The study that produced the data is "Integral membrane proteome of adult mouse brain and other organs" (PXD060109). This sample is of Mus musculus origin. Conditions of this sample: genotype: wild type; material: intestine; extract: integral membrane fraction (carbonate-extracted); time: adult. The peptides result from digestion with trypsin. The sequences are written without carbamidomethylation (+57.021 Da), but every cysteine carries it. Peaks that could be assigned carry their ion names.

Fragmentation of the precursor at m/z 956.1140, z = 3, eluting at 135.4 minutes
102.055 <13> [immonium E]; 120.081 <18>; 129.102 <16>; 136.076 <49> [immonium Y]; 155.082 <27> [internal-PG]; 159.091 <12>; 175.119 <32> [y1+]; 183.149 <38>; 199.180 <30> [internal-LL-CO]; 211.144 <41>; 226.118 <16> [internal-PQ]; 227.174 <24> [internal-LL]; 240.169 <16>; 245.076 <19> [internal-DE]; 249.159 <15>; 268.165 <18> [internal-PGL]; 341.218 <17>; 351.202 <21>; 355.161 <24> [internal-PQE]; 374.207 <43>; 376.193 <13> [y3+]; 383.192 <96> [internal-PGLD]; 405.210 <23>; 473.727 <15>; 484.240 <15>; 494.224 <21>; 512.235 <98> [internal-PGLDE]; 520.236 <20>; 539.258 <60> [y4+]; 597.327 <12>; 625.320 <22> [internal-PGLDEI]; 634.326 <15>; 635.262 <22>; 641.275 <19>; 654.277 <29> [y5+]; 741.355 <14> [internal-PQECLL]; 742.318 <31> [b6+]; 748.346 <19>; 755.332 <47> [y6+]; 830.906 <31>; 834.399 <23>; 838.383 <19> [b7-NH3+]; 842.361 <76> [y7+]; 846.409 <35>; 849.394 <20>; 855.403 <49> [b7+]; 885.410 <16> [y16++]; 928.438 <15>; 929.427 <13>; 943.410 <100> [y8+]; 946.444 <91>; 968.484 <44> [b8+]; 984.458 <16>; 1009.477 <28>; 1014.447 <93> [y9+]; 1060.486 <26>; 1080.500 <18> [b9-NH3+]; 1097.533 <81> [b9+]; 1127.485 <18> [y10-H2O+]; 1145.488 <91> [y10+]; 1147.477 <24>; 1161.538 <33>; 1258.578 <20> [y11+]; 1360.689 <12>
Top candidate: NPQECLLLEPGLDEIMATSTDYNSR, 99%
Chemical formula: C120H192N32O45S2; Theoretical neutral mass: 2865.3161 Da; Mass error: +1.4 ppm; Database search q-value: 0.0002; Protein: Angiotensin-converting enzyme 2 (Ace2, Q8R0I0); Order not shown by the fragments: N1-L6, P10-E14, N23-S24